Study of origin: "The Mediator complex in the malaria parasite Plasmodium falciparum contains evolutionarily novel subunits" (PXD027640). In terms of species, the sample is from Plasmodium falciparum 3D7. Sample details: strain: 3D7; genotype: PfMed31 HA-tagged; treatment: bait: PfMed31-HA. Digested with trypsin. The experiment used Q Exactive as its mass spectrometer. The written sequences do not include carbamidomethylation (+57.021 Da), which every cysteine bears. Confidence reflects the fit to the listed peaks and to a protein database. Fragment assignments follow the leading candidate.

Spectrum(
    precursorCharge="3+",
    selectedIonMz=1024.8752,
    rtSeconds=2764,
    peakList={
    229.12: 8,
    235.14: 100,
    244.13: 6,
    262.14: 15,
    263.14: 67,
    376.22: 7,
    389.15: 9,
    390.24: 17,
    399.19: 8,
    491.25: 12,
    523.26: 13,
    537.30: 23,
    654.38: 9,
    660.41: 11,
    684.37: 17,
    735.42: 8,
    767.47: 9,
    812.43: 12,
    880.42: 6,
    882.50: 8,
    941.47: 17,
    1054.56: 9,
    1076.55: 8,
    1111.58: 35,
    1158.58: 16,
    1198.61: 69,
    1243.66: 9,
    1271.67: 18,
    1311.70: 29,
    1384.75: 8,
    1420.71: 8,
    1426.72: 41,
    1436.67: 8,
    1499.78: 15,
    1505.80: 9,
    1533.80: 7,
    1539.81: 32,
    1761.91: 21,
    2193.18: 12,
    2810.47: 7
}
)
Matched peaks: int LD at 229.12, a2 at 235.14, y2-H2O at 244.13, y2 at 262.14, b2 at 263.14, b3 at 376.22, int LDC at 389.15, y3 at 390.24, b4 at 491.25, y4 at 537.30, int PVKDTI at 654.38, y5 at 684.37, y6 at 812.43, b7 at 880.42, y7 at 941.47, y8 at 1054.56, b9 at 1076.55, y9 at 1111.58, y10 at 1198.61, y11 at 1311.70, b12 at 1420.71, y12 at 1426.72, a13 at 1505.80, b13 at 1533.80, y13 at 1539.81, b15 at 1761.91, y19 at 2193.18, y24 at 2810.47
Matches:
- YVLDCTKPVKDTILDISGLEQFFKDK (probable)
Calculated mass: 3071.5889 Da | Precursor mass error: +4.8 ppm | Share of listed intensity explained: 82% | Cleavages seen: 18 of 25 | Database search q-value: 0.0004 | From protein: Large ribosomal subunit protein eL22 (PF3D7_0821700, Q8IB51) | Species: Plasmodium falciparum | Measured neutral mass: 3071.604 Da | Residues the ladder does not order: Y1-V2, C5-K7, P8-V9, K10-T12, D25-K26
Further peaks fit a co-eluting peptide: KITAFVPGDGCLNFIDENDEVLVSGFGR [z=3] - y5 at 523.26, b6 at 660.41, y7 at 735.42, y13 at 1436.67